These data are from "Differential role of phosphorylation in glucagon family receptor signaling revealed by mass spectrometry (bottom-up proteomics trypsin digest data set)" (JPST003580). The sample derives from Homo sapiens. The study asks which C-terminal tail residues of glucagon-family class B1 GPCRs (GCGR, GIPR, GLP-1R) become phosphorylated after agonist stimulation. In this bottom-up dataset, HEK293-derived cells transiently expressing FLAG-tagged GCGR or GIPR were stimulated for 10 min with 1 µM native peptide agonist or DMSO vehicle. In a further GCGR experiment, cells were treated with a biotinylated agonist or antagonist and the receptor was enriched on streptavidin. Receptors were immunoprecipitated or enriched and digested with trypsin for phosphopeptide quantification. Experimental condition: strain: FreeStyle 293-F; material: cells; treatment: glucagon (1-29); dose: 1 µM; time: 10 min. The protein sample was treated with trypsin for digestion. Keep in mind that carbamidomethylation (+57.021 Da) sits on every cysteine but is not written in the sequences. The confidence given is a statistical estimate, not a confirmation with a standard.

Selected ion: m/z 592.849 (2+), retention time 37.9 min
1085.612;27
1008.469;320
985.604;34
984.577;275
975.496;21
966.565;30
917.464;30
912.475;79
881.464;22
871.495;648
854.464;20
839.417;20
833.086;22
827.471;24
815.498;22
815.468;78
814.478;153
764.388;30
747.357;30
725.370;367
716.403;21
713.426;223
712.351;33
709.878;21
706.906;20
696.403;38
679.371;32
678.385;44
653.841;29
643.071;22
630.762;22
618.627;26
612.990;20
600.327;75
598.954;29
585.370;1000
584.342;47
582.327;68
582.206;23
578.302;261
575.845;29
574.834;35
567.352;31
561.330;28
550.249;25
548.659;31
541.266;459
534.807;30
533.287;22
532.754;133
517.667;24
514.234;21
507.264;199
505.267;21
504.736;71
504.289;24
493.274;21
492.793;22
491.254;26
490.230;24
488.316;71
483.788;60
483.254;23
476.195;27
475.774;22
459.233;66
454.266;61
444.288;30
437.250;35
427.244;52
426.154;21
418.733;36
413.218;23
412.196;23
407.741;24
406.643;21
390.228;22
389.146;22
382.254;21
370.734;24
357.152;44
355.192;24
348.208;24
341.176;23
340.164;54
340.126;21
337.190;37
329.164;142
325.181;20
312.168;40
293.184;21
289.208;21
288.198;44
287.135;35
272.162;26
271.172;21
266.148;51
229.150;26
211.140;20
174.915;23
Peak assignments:
y2	288.20
y4	488.32
y5	585.37
y5++	293.18
y6	713.43
y7	814.48
y7++	407.74
y8	871.50
y9	984.58
y9++	492.79
y10	1085.61
b6	600.33
y2-NH3	271.17
y5-H2O	567.35
y6-NH3	696.40
y6-H2O++	348.21
y8-NH3	854.46
y8-H2O++	427.24
y9-H2O	966.57
y9-H2O++	483.79
y10-NH3++	534.81
b5-H2O	454.27
b6-H2O	582.33
b7-H2O	679.37
precursor-NH3++	584.34
GTQ internal	287.14
Best candidate: VTLGTQPTVLR (confidence 0.99)
Mods: none | Calculated mass: 1183.6925 Da | Explained intensity: 45% | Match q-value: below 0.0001